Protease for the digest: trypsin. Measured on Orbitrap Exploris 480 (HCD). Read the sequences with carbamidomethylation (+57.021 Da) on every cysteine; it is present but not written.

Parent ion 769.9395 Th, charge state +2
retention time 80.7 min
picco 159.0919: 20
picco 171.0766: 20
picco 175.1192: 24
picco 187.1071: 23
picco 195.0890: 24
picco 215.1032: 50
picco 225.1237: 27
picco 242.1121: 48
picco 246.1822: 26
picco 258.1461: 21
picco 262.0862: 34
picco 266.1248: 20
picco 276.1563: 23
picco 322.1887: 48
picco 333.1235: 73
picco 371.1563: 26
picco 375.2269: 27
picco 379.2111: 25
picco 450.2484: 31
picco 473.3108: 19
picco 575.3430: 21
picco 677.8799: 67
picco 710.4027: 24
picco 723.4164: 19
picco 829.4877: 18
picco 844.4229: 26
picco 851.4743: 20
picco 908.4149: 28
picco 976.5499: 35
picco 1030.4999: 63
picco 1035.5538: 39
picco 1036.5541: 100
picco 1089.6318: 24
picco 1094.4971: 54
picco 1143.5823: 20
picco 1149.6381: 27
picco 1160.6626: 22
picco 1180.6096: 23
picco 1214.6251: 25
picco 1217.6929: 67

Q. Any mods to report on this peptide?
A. No, none.

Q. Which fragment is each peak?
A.
| m/z | ion |
|---|---|
| 246.1822 | y2 +VK |
| 473.3108 | y4 +NL |
| 829.4877 | y7 +LQD |
| 976.5499 | y8 +F |
| 1089.6318 | y9 +L |
| 1160.6626 | y10 +A |
| 1217.6929 | y11 +G |
| 677.8799 | y12^2 +H |
| 322.1887 | b3 +IAH |
| 379.2111 | b4 +G |
| 450.2484 | b5 +A |
| 710.4027 | b7 +LF |
| 1180.6096 | b11 |
| 266.1248 | internal AHG |

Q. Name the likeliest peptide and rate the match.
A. IAHGALFLQDNLVK
Certainty: 99%

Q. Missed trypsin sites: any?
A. None.